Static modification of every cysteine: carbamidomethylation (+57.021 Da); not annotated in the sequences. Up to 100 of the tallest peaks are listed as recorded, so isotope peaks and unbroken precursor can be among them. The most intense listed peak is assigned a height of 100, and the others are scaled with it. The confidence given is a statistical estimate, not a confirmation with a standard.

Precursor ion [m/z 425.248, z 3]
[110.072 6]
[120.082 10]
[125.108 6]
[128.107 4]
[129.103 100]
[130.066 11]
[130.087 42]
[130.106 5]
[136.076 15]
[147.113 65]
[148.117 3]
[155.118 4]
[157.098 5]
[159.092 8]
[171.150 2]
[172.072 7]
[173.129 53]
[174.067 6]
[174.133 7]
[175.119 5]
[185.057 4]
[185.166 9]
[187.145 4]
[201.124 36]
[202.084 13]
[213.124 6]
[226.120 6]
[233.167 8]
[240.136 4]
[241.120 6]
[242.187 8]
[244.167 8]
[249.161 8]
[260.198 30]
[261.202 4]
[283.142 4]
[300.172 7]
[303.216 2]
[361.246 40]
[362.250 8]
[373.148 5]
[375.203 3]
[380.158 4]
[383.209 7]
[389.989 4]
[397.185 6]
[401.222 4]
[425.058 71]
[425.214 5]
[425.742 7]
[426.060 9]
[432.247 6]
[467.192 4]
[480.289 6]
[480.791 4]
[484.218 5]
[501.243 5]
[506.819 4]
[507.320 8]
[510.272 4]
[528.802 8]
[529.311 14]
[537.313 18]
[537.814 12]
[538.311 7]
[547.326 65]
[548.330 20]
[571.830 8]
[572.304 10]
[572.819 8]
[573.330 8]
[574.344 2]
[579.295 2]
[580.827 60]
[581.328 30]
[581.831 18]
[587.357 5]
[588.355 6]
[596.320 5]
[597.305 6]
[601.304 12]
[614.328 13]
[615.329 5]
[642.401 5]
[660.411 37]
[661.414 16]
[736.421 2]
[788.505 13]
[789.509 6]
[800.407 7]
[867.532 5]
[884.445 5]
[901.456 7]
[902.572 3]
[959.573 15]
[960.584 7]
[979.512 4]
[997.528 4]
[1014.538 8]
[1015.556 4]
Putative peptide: ISNGNKIWTLK
Reliability: 99%
Modifications: none
Bond coverage: 9 of 10
Species: Homo sapiens
Order taken from the database: G4-N5
Interpreted peaks: 147.113 is y1, 260.198 is y2, 361.246 is y3, 547.326 is y4, 660.411 is y5, 788.505 is y6, 959.573 is y8, 480.289 is y8++, 537.313 is y9++, 580.827 is y10++, 201.124 is b2, 614.328 is b6, 1014.538 is b9, 129.103 is y1-H2O, 130.087 is y1-NH3, 242.187 is y2-H2O, 529.311 is y4-H2O, 642.401 is y5-H2O, 528.802 is y9-NH3++, 596.320 is b6-H2O, 597.305 is b6-NH3, 173.129 is a2, 172.072 is int(NG), 202.084 is int(SN), 300.172 is int(IW), 373.148 is int(SNGN), 383.209 is int(IWT-H2O), 401.222 is int(IWT), 159.092 is immonium W, 130.106 is y1-H2O M+1, 148.117 is y1 M+1, 174.133 is a2 M+1, 261.202 is y2 M+1, 362.250 is y3 M+1, 480.791 is y8++ M+1, 537.814 is y9++ M+1, 538.311 is y9++ M+2, 548.330 is y4 M+1, 581.328 is y10++ M+1, 581.831 is y10++ M+2, 615.329 is b6 M+1, 661.414 is y5 M+1, 789.509 is y6 M+1, 960.584 is y8 M+1

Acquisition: This one is from Homo sapiens. Cleavage enzyme: trypsin. Fragmentation technique: HCD.